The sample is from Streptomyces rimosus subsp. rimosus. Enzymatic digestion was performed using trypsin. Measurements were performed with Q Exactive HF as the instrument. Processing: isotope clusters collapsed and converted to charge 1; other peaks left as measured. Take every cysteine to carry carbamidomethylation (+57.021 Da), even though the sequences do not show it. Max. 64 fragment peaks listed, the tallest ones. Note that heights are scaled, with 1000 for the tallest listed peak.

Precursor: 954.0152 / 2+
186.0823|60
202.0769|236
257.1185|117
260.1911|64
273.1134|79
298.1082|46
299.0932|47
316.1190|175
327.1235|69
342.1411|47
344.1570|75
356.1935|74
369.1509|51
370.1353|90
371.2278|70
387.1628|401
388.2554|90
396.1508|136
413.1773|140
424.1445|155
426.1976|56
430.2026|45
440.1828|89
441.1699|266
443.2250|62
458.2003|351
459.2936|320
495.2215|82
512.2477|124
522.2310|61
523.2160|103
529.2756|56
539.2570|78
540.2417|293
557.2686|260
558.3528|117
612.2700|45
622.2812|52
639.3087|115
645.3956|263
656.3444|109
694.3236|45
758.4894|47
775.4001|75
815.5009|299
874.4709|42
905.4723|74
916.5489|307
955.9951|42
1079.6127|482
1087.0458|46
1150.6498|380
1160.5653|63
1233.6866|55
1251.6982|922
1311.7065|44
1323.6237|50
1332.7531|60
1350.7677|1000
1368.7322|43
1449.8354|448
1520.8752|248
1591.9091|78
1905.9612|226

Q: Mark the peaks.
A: 344.1570 (SNAA internal), 356.1935 (NAAV internal), 369.1509 (b_4-H2O+), 370.1353 (b_4-NH3+), 371.2278 (y_3-NH3+), 387.1628 (b_4+), 388.2554 (y_3+), 430.2026 (a_5+), 441.1699 (b_5-NH3+), 458.2003 (b_5+), 459.2936 (y_4+), 529.2756 (a_6+), 539.2570 (b_6-H2O+), 540.2417 (b_6-NH3+), 557.2686 (b_6+), 639.3087 (b_7-NH3+), 645.3956 (y_6+), 656.3444 (b_7+), 815.5009 (y_8+), 916.5489 (y_9+), 1079.6127 (y_10+), 1150.6498 (y_11+), 1233.6866 (y_12-H2O+), 1251.6982 (y_12+), 1332.7531 (y_13-H2O+), 1350.7677 (y_13+), 1449.8354 (y_14+), 1520.8752 (y_15+), 1591.9091 (y_16+)

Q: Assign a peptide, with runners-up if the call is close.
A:
* NSNAAVVTAYTGLSVAQLK, 99%

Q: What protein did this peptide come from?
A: Large ribosomal subunit protein uL10 (rplJ, A0ABY3Z5P5), residues 19 to 37.

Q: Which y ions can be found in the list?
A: y3, y4, y6, y8, y9, y10, y11, y12, y13, y14, y15 and y16.